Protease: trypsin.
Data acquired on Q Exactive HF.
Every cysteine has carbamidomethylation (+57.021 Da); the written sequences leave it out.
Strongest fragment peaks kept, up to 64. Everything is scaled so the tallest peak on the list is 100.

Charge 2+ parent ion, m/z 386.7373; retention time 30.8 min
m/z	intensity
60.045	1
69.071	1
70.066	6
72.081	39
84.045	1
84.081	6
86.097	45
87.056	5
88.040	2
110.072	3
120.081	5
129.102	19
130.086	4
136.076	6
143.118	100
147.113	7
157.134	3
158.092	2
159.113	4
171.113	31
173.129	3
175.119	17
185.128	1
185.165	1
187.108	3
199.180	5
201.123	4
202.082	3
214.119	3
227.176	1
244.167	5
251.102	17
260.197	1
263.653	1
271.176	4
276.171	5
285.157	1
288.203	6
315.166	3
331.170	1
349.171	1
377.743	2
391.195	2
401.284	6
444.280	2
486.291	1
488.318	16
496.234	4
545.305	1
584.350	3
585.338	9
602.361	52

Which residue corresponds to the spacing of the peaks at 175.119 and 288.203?
It works out to 113.084, which fits leucine or isoleucine (L/I) (residue mass 113.084).

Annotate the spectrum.
60.045,imm S
72.081,imm V
86.097,imm L/I
87.056,imm N
143.118,a2
158.092,y1-NH3
171.113,b2
173.129,internal SI-CO
175.119,y1
199.180,internal IL-CO
201.123,internal SI
202.082,internal NS
214.119,internal VN
227.176,internal IL
271.176,y2-NH3
285.157,b3
288.203,y2
315.166,internal NSI
401.284,y3
488.318,y4
584.350,y5-H2O
585.338,y5-NH3
602.361,y5

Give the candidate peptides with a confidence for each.
1. AVNSILR	firm

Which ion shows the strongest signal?
The peak at m/z 143.118 is assigned to a2, which represents the first 2 residues (AV), charge 1+, minus CO.

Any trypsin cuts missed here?
It has none.